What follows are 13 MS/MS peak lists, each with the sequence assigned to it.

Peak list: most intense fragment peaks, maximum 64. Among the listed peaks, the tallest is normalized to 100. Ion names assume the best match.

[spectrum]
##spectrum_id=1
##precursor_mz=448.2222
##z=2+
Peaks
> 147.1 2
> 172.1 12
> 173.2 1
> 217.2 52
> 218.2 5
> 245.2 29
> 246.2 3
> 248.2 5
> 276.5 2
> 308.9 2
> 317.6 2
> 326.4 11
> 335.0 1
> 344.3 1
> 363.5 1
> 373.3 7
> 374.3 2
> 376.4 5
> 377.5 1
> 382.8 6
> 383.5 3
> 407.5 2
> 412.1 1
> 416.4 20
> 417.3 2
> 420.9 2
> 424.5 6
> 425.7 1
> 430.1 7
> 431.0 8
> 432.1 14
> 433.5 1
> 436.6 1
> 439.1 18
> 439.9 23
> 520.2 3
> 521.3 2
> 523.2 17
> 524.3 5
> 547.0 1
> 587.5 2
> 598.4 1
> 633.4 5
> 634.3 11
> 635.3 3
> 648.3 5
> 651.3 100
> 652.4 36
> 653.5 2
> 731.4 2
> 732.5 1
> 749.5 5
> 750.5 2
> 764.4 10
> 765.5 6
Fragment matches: 147.1 y(1), 248.2 y(2), 523.2 y(4), 651.3 y(5), 326.4 y(5)²⁺, 764.4 y(6), 382.8 y(6)²⁺, 245.2 b(2), 373.3 b(3), 520.2 b(4), 648.3 b(5), 749.5 b(6), 633.4 y(5)-H2O, 634.3 y(5)-NH3, 217.2 a(2), 439.1 parent-H2O²⁺, 374.3 b(3) M+1, 524.3 y(4) M+1, 635.3 y(5)-NH3 M+1, 652.4 y(5) M+1, 750.5 b(6) M+1, 765.5 y(6) M+1
Peptide: MIQM(+15.99)QTK [near certain]

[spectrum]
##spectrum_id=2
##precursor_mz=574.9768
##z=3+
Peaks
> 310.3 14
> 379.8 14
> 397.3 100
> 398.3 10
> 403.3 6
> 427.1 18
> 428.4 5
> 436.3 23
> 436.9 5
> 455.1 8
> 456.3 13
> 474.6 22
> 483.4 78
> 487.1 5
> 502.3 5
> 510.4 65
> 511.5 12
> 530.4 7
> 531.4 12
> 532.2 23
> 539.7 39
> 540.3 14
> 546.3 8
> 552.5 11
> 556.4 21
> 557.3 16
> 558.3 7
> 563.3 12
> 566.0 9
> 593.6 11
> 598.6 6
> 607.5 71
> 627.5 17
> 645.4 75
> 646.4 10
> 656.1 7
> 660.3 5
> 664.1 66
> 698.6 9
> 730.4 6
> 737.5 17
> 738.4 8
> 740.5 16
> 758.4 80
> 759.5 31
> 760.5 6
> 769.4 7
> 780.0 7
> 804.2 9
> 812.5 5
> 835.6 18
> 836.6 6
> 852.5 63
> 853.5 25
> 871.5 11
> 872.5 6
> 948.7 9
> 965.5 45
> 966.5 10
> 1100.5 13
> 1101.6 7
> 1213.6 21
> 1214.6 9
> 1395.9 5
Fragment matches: 310.3 y(2), 397.3 y(3), 510.4 y(4), 737.5 y(6), 852.5 y(7), 427.1 y(7)²⁺, 965.5 y(8), 483.4 y(8)²⁺, 539.7 y(9)²⁺, 812.5 y(14)²⁺, 403.3 b(4), 532.2 b(5), 645.4 b(6), 758.4 b(7), 379.8 b(7)²⁺, 871.5 b(8), 436.3 b(8)²⁺, 1100.5 b(10), 1213.6 b(11), 607.5 b(11)²⁺, 664.1 b(12)²⁺, 740.5 b(7)-H2O, 698.6 b(13)-H2O²⁺, 780.0 b(14)-H2O²⁺, 398.3 y(3) M+1, 511.5 y(4) M+1, 646.4 b(6) M+1, 738.4 y(6) M+1, 759.5 b(7) M+1, 872.5 b(8) M+1, 966.5 y(8) M+1, 1101.6 b(10) M+1, 1214.6 b(11) M+1
Peptide: VSDTEIILDNILSYK [near certain]

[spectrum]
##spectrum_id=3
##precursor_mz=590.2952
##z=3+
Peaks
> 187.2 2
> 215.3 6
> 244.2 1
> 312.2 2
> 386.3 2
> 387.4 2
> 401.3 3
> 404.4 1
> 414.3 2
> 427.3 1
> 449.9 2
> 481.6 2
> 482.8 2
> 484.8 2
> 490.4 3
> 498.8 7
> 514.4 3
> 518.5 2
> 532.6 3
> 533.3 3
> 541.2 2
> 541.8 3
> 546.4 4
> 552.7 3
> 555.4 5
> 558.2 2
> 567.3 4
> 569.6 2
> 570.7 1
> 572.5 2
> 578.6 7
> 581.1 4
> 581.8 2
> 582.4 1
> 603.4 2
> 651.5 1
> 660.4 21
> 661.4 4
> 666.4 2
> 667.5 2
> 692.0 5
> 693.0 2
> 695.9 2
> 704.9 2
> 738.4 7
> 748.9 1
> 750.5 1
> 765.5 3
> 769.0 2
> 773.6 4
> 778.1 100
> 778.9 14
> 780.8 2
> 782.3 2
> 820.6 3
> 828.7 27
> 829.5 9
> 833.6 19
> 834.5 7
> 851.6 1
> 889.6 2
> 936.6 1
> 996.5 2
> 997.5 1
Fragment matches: 490.4 y(4), 660.4 y(6), 773.6 y(7), 692.0 y(12)²⁺, 778.1 y(14)²⁺, 828.7 y(15)²⁺, 215.3 b(2), 498.8 b(9)²⁺, 555.4 b(10)²⁺, 661.4 y(6) M+1
Peptide: LTGDNHDQDIGIEITK [near certain]

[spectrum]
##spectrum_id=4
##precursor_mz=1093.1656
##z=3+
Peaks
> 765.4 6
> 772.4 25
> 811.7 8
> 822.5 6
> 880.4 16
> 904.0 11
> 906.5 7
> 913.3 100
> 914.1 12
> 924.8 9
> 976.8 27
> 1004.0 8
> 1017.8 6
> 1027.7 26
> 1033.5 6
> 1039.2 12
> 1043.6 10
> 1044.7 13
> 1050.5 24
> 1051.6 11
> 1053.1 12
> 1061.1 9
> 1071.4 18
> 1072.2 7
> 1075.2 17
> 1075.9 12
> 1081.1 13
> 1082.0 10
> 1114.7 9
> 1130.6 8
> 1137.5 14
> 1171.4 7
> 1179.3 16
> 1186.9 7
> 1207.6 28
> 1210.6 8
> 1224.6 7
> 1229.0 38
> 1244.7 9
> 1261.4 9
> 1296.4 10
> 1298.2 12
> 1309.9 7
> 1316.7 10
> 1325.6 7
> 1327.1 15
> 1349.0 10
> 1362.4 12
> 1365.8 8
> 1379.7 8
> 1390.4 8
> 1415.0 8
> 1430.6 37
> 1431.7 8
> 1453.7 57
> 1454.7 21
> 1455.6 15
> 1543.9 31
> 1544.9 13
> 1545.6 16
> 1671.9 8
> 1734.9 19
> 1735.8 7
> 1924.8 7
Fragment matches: 765.4 y(8), 880.4 y(9), 1043.6 y(10), 1130.6 y(11), 1316.7 y(13), 1430.6 y(14), 1543.9 y(15), 772.4 y(15)²⁺, 913.3 y(18)²⁺, 1027.7 y(20)²⁺, 1071.4 y(21)²⁺, 1114.7 y(22)²⁺, 1171.4 y(23)²⁺, 1229.0 y(24)²⁺, 822.5 b(7), 1050.5 b(9), 1137.5 b(10), 1224.6 b(11), 1325.6 b(12), 1453.7 b(13), 811.7 b(15)²⁺, 1734.9 b(16), 924.8 b(17)²⁺, 1379.7 b(26)²⁺, 904.0 y(18)-H2O²⁺, 1033.5 b(9)-NH3, 1207.6 b(11)-NH3, 1051.6 b(9) M+1, 1431.7 y(14) M+1, 1454.7 b(13) M+1, 1544.9 y(15) M+1, 1735.8 b(16) M+1
Peptide: AFQM(+15.99)DNVDISSTQPAIINADSYDSSASTNAK [very likely]

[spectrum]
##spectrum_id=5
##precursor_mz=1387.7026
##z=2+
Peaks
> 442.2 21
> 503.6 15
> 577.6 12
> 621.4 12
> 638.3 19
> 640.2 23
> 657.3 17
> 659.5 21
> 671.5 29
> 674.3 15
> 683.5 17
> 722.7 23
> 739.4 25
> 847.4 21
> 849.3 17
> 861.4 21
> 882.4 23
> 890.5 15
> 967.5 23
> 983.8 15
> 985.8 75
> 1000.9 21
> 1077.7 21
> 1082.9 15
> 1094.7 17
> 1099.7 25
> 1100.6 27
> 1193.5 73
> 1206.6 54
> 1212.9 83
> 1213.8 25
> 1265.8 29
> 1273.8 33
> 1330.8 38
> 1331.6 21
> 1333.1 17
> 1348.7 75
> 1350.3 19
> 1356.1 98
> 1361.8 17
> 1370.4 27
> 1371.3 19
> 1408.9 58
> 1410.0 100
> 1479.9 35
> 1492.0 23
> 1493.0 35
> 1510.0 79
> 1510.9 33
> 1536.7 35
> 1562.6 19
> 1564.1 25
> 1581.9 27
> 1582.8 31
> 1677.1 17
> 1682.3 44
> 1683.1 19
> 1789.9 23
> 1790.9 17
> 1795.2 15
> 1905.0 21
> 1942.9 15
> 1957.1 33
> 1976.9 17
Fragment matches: 503.6 y(4), 985.8 y(9), 1099.7 y(10), 1212.9 y(11), 1408.9 y(13), 1510.0 y(14), 1682.3 y(16), 1795.2 y(17), 659.5 b(7), 1265.8 b(13), 1789.9 b(18), 671.5 y(6)-NH3, 1082.9 y(10)-NH3, 1492.0 y(14)-H2O, 1564.1 y(15)-NH3, 442.2 b(5)-NH3, 1957.1 b(20)-NH3, 1213.8 y(11) M+1, 1510.9 y(14) M+1, 1790.9 b(18) M+1
Peptide: GNAESSLSSM(+15.99)ITATPVINPSLANLQDK [very likely]

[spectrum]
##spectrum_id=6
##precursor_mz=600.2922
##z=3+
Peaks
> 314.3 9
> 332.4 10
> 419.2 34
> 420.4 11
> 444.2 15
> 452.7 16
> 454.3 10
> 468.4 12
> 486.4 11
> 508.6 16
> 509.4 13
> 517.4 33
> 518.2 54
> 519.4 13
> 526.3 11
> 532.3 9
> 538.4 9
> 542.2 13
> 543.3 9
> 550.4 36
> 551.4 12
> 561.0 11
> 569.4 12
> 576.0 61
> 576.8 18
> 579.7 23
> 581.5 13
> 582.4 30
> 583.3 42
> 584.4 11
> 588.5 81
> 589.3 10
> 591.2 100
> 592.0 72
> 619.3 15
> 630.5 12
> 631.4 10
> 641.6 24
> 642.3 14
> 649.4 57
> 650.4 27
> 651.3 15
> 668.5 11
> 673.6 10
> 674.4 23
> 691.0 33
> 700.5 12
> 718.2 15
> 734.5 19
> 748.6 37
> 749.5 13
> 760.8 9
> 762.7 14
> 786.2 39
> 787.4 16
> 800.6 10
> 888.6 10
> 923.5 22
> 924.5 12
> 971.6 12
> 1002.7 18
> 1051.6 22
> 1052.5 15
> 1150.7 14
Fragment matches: 419.2 y(5), 518.2 y(6), 649.4 y(7), 748.6 y(8), 591.2 y(12)²⁺, 786.2 y(15)²⁺, 619.3 b(5), 1051.6 b(9), 526.3 b(9)²⁺, 1150.7 b(10), 576.0 b(10)²⁺, 641.6 b(11)²⁺, 691.0 b(12)²⁺, 734.5 b(13)²⁺, 517.4 b(9)-H2O²⁺, 314.3 a(3) or y(4)-H2O, 420.4 y(5) M+1, 519.4 y(6) M+1, 650.4 y(7) M+1, 749.5 y(8) M+1, 1052.5 b(9) M+1
Peptide: NNLNYTTTEVMVSAGGK [very likely]

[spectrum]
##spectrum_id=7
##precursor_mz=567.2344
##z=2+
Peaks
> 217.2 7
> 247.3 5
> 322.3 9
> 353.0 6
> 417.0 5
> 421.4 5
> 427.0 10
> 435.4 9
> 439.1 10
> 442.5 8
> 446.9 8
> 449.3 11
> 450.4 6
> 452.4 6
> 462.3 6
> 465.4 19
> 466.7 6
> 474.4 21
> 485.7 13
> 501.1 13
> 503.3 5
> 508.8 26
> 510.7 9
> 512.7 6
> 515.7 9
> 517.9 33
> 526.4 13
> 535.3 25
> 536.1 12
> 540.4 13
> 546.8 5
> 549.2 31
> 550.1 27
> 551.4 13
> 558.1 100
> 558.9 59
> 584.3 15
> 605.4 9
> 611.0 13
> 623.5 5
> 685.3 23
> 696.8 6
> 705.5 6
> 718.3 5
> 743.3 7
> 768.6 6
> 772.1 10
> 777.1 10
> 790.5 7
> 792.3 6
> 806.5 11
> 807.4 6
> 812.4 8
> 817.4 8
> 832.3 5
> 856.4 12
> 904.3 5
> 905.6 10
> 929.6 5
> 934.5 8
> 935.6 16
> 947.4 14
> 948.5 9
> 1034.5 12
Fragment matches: 322.3 y(2), 584.3 y(4), 685.3 y(5), 832.3 y(6), 947.4 y(7), 474.4 y(7)²⁺, 1034.5 y(8), 517.9 y(8)²⁺, 449.3 b(4), 812.4 b(7), 558.1 parent-H2O²⁺, 948.5 y(7) M+1
Peptide: VSDM(+15.99)TDM(+15.99)FR [near certain]

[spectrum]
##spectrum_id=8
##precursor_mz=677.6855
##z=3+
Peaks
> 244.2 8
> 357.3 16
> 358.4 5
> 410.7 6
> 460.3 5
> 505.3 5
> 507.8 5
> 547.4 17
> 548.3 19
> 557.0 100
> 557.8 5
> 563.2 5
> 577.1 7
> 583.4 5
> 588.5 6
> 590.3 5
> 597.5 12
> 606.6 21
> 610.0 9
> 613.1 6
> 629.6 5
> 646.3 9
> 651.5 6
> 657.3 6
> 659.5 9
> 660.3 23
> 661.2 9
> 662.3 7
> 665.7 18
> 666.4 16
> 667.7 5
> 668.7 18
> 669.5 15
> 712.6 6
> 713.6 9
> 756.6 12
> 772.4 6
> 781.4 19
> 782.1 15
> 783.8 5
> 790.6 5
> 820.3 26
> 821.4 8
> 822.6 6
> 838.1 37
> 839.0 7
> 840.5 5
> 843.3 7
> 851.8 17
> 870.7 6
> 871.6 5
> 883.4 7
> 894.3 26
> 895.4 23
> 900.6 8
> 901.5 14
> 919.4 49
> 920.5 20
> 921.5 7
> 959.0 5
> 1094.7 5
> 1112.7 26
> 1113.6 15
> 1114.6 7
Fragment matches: 244.2 y(2), 357.3 y(3), 583.4 y(5), 900.6 y(8), 1112.7 y(10), 557.0 y(10)²⁺, 606.6 y(11)²⁺, 590.3 b(5), 820.3 b(7), 919.4 b(8), 610.0 b(11)²⁺, 660.3 b(12)²⁺, 781.4 b(14)²⁺, 838.1 b(15)²⁺, 894.3 b(16)²⁺, 597.5 y(11)-H2O²⁺, 901.5 b(8)-H2O, 772.4 b(14)-H2O²⁺, 358.4 y(3) M+1, 821.4 b(7) M+1, 920.5 b(8) M+1, 1113.6 y(10) M+1
Peptide: VM(+15.99)VEDVMVPDSTEILLPK [very likely]; else VMVEDVM(+15.99)VPDSTEILLPK [long shot]
These differ only in where the modification sits.

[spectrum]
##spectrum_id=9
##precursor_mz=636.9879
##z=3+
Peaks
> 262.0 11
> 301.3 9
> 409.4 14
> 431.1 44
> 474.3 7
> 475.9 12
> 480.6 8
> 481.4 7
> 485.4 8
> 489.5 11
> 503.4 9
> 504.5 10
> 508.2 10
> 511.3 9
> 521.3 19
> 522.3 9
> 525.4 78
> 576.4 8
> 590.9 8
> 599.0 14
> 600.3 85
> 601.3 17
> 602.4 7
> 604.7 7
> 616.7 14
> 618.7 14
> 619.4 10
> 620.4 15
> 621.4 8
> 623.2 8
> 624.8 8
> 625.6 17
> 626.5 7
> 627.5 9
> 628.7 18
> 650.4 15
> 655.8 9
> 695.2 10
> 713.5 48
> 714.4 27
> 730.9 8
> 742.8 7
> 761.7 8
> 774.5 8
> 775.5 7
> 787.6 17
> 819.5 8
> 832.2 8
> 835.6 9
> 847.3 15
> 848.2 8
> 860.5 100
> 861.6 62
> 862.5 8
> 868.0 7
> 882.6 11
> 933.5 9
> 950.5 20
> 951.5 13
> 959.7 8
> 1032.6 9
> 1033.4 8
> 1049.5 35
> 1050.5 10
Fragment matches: 485.4 y(5), 600.3 y(6), 713.5 y(7), 860.5 y(8), 431.1 y(8)²⁺, 959.7 y(9), 480.6 y(9)²⁺, 695.2 y(12)²⁺, 521.3 b(5), 650.4 b(6), 950.5 b(8), 475.9 b(8)²⁺, 1049.5 b(9), 525.4 b(9)²⁺, 599.0 b(10)²⁺, 761.7 b(13)²⁺, 819.5 b(7)-NH3, 522.3 b(5) M+1, 601.3 y(6) M+1, 714.4 y(7) M+1, 861.6 y(8) M+1, 951.5 b(8) M+1, 1050.5 b(9) M+1
Peptide: TNYAAEWNVFIDPVAAK [near certain]

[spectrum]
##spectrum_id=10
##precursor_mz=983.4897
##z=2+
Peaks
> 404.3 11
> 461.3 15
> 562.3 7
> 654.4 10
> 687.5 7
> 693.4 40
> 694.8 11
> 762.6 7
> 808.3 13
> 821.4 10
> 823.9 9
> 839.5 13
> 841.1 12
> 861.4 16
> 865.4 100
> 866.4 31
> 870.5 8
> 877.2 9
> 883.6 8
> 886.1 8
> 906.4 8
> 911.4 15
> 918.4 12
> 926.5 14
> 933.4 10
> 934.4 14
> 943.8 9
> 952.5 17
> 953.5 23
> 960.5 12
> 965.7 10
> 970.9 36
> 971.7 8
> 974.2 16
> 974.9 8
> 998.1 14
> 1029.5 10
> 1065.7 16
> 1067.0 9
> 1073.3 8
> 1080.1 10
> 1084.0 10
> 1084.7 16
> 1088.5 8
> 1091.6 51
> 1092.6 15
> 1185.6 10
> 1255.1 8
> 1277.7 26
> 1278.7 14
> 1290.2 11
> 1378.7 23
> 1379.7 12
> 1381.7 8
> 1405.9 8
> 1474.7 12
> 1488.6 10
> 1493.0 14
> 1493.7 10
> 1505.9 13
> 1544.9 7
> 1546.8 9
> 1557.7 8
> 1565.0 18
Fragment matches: 404.3 y(4), 461.3 y(5), 562.3 y(6), 693.4 y(7), 808.3 y(8), 865.4 y(9), 1091.6 y(11), 1277.7 y(12), 1378.7 y(13), 1505.9 b(14), 960.5 y(10)-H2O, 1546.8 y(15)-NH3, 1084.7 b(10)-NH3, 1544.9 b(15)-H2O, 866.4 y(9) M+1, 1092.6 y(11) M+1, 1278.7 y(12) M+1, 1379.7 y(13) M+1
Peptide: STTLANTWIIGDMTGGTAR [near certain]

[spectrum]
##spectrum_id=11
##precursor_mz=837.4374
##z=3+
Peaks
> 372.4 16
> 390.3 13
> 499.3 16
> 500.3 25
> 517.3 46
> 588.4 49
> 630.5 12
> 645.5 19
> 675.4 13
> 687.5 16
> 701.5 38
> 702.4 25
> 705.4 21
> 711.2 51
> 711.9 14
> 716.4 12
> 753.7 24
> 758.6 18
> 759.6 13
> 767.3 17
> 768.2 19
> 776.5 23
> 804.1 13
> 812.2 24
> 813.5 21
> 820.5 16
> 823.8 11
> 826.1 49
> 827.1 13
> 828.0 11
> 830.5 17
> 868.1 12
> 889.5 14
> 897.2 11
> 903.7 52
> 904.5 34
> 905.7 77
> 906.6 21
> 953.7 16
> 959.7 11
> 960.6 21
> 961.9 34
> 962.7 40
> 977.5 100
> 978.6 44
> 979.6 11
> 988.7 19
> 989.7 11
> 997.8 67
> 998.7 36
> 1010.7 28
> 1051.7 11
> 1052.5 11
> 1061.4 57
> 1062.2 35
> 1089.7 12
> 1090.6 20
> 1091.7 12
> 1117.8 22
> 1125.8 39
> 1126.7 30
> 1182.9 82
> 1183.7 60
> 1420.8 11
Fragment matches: 517.3 y(4), 588.4 y(5), 701.5 y(6), 830.5 y(7), 977.5 y(8), 1090.6 y(9), 804.1 y(14)²⁺, 868.1 y(15)²⁺, 903.7 y(16)²⁺, 1010.7 y(18)²⁺, 1061.4 y(19)²⁺, 1117.8 y(20)²⁺, 390.3 b(3), 705.4 b(6), 776.5 b(7), 675.4 b(12)²⁺, 1420.8 b(13), 711.2 b(13)²⁺, 767.3 b(14)²⁺, 905.7 b(16)²⁺, 961.9 b(17)²⁺, 997.8 b(18)²⁺, 1125.8 b(20)²⁺, 1182.9 b(21)²⁺, 499.3 y(4)-H2O, 500.3 y(4)-NH3, 813.5 y(7)-NH3, 687.5 b(6)-H2O, 988.7 b(18)-H2O²⁺, 758.6 b(14)-H2O²⁺ or b(7)-H2O, 978.6 y(8) M+1, 1091.7 y(9) M+1
Peptide: M(+15.99)ELTTIAKPYANAIFEIAQQNK [near certain]

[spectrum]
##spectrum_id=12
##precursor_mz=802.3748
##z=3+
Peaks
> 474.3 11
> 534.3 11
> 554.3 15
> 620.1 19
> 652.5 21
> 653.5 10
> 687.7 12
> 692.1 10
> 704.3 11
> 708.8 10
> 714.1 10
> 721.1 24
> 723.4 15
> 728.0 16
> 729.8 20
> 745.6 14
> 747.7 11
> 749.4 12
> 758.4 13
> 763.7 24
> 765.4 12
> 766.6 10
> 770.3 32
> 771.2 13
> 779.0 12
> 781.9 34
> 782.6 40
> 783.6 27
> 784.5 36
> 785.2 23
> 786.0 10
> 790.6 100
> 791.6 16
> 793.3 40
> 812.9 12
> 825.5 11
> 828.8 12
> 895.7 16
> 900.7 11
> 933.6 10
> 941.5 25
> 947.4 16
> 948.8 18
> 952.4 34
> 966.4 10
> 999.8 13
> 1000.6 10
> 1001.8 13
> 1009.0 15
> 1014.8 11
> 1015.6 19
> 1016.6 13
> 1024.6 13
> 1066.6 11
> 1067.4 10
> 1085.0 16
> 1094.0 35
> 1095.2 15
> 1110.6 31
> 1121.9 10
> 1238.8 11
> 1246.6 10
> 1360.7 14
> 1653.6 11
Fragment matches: 782.6 y(6), 895.7 y(7), 952.4 y(8), 1110.6 y(10), 1238.8 y(11), 620.1 y(11)²⁺, 721.1 y(13)²⁺, 770.3 y(14)²⁺, 1066.6 b(11), 534.3 b(11)²⁺, 765.4 y(6)-NH3
Peptide: VTASFTDGSVTTQGTGIDYENNK [very likely]

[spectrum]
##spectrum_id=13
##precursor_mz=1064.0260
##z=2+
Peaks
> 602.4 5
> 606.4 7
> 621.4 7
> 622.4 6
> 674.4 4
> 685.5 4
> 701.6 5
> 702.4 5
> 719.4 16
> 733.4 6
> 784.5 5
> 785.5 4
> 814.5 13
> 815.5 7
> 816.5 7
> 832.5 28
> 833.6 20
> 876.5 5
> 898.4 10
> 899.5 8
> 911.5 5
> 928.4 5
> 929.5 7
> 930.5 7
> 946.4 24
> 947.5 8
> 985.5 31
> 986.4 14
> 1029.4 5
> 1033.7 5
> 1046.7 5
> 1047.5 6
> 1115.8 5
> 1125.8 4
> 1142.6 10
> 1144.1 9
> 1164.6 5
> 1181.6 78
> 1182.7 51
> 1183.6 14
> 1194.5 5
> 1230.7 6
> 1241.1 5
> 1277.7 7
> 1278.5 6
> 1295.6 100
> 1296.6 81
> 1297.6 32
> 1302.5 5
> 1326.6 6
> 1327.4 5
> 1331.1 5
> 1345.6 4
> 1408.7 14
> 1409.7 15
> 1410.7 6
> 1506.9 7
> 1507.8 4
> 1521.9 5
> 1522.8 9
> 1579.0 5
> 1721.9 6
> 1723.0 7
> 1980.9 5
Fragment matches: 621.4 y(5), 784.5 y(6), 898.4 y(7), 985.5 y(8), 1181.6 y(10), 1295.6 y(11), 1408.7 y(12), 1521.9 y(13), 876.5 y(15)²⁺, 606.4 b(5), 719.4 b(6), 832.5 b(7), 946.4 b(8), 1142.6 b(10), 1506.9 b(13), 1721.9 b(15), 1980.9 b(17), 1164.6 y(10)-NH3, 1277.7 y(11)-H2O, 814.5 b(7)-H2O, 928.4 b(8)-H2O, 929.5 b(8)-NH3, 1326.6 b(12)-NH3, 815.5 b(7)-H2O M+1, 947.5 b(8) M+1, 986.4 y(8) M+1, 1182.7 y(10) M+1, 1296.6 y(11) M+1, 1327.4 b(12)-NH3 M+1, 1409.7 y(12) M+1, 1507.8 b(13) M+1, 1723.0 b(15) M+1
Peptide: VFETELINPVSNYSQQMK [near certain]

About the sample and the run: Species listed for the study: Bathymodiolus thermophilus and Bathymodiolus azoricus. Conditions of this sample: material: gill tissue. Digestion was done with trypsin. Fragment m/z values are accurate only to about 0.5.